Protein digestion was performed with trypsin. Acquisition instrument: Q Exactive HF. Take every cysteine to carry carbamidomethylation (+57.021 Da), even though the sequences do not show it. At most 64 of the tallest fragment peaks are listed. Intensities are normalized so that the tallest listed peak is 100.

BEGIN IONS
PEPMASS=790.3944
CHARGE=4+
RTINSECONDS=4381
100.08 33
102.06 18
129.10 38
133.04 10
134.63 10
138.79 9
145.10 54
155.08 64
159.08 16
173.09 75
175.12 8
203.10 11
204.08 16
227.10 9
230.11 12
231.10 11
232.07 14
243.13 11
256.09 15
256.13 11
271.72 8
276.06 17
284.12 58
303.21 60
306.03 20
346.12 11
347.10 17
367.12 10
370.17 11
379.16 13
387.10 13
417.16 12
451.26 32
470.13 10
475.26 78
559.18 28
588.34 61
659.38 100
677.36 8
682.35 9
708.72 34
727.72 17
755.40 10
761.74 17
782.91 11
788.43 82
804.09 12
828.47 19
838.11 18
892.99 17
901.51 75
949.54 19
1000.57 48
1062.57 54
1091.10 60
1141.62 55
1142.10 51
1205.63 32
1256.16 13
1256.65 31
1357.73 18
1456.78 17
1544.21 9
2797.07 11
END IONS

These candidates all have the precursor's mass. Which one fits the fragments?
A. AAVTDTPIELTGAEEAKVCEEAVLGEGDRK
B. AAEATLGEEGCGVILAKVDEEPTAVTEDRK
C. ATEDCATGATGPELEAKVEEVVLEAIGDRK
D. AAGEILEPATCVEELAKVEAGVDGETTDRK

Option C, ATEDCATGATGPELEAKVEEVVLEAIGDRK.

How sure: firm
Fragment annotation: Imm-E (102.06), y1-H2O (129.10), Imm-C(cam) (133.04), a2 (145.10), b2-H2O (155.08), int(TG) (159.08), b2 (173.09), int(TE-CO) (203.10), int(CA-CO) (204.08), int(PE) (227.10), int(ATG) (230.11), int(TE) (231.10), int(CA) (232.07), int(EL) (243.13), int(TGP) (256.13), int(DC) (276.06), b3-H2O (284.12), y2 (303.21), int(TED) (346.12), int(DCA) (347.10), b4 (417.16), y8^2 (451.26), y4 (475.26), b5-H2O (559.18), y5 (588.34), y6 (659.38), y19^3 (708.72), y20^3 (727.72), y7 (788.43), y23^3 (804.09), y15^2 (828.47), y16^2 (892.99), y8 (901.51), y17^2 (949.54), y9 (1000.57), y19^2 (1062.57), y20^2 (1091.10), y21^2 (1141.62), y23^2 (1205.63), y24^2 (1256.16), y24^2 M+1 (1256.65), y12 (1357.73), y13 (1456.78)